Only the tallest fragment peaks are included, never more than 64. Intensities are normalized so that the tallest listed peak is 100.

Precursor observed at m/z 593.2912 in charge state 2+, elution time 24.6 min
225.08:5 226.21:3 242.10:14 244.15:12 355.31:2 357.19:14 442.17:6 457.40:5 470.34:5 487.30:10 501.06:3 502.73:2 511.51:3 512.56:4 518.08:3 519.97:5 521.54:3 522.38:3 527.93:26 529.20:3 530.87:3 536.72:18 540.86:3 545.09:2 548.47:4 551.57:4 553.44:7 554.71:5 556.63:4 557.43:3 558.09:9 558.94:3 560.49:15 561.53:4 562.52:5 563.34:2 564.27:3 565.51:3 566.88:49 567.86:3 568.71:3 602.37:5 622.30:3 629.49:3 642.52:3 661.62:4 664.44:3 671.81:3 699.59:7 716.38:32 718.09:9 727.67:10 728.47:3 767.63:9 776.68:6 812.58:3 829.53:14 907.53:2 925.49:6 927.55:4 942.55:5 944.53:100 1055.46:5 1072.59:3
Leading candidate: IQDINDNEPK - 0.99
PTMs: none; Chemical formula: C49H80N14O20; Calculated monoisotopic mass: 1184.5673 Da; Order not fixed by the main ion series: N7-E8, P9-K10
Peak annotations:
225.08 5 unknown
226.21 3 unknown
242.10 14 b2
244.15 12 y2
355.31 2 y3-H2O
357.19 14 b3
442.17 6 unknown
457.40 5 unknown
470.34 5 unknown
487.30 10 y4
501.06 3 unknown
502.73 2 unknown
511.51 3 unknown
512.56 4 unknown
518.08 3 unknown
519.97 5 unknown
521.54 3 unknown
522.38 3 unknown
527.93 26 y9-H2O 2+
529.20 3 unknown
530.87 3 unknown
536.72 18 y9 2+
540.86 3 unknown
545.09 2 unknown
548.47 4 unknown
551.57 4 unknown
553.44 7 unknown
554.71 5 unknown
556.63 4 unknown
557.43 3 unknown
558.09 9 unknown
558.94 3 unknown
560.49 15 unknown
561.53 4 unknown
562.52 5 unknown
563.34 2 unknown
564.27 3 unknown
565.51 3 unknown
566.88 49 unknown
567.86 3 unknown
568.71 3 unknown
602.37 5 y5
622.30 3 unknown
629.49 3 unknown
642.52 3 unknown
661.62 4 unknown
664.44 3 unknown
671.81 3 unknown
699.59 7 unknown
716.38 32 y6
718.09 9 unknown
727.67 10 unknown
728.47 3 unknown
767.63 9 unknown
776.68 6 unknown
812.58 3 unknown
829.53 14 y7
907.53 2 unknown
925.49 6 b8-NH3
927.55 4 y8-NH3
942.55 5 b8
944.53 100 y8
1055.46 5 unknown
1072.59 3 y9

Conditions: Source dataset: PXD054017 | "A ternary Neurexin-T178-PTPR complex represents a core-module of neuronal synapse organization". Organisms in this study: Mus musculus and Rattus norvegicus. The peptides come from proteins digested with trypsin. The fragment scans are low resolution (about ±0.5 m/z).